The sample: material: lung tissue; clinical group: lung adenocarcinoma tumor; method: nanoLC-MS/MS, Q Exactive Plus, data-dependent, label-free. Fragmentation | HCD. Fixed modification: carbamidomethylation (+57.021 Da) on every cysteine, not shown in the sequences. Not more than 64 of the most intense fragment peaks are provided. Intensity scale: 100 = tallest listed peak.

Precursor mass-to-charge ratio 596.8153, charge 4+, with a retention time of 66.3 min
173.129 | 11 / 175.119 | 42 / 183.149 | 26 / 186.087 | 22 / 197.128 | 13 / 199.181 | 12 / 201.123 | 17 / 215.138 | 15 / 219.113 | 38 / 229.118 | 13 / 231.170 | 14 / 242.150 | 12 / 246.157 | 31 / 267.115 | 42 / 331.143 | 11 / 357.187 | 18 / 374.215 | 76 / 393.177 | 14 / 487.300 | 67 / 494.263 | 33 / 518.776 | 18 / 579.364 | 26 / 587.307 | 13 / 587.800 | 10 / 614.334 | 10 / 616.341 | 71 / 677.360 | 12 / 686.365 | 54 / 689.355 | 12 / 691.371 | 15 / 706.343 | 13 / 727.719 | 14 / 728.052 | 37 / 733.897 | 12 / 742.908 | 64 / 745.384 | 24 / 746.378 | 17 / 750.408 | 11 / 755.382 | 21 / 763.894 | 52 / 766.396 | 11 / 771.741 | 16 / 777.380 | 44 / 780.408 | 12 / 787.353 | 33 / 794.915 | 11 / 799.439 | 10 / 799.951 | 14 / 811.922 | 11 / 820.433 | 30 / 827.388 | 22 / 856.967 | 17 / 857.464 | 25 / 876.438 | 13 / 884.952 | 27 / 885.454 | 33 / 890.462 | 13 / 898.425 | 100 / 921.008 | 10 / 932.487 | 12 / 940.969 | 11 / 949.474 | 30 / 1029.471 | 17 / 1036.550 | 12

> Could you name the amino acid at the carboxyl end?
That is arginine (R).

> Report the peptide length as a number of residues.
Residues: 20.

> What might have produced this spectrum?
ANQTEKDIILREDLEELQAR 0.99

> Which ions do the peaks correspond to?
* 175.119 = y1
* 246.157 = y2
* 374.215 = y3
* 487.300 = y4
* 616.341 = y5
* 745.384 = y6
* 686.365 = y11 2+
* 742.908 = y12 2+
* 799.439 = y13 2+
* 856.967 = y14 2+
* 921.008 = y15 2+
* 614.334 = y15 3+
* 771.741 = y19 3+
* 186.087 = b2
* 787.353 = b7
* 763.894 = b13 2+
* 820.433 = b14 2+
* 884.952 = b15 2+
* 949.474 = b16 2+
* 357.187 = y3-NH3
* 677.360 = y11-H2O 2+
* 733.897 = y12-H2O 2+
* 755.382 = b13-NH3 2+
* 811.922 = b14-NH3 2+
* 876.438 = b15-NH3 2+
* 940.969 = b16-NH3 2+
* 201.123 = internal DI-CO
* 229.118 = internal DI
* 242.150 = internal LQ
* 857.464 = y14 2+ isotope
* 885.454 = b15 2+ isotope

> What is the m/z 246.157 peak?
m/z 246.157 is identified as y2, representing the last 2 residues (AR), charge 1+.

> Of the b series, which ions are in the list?
b2, b7, b13, b14, b15 and b16.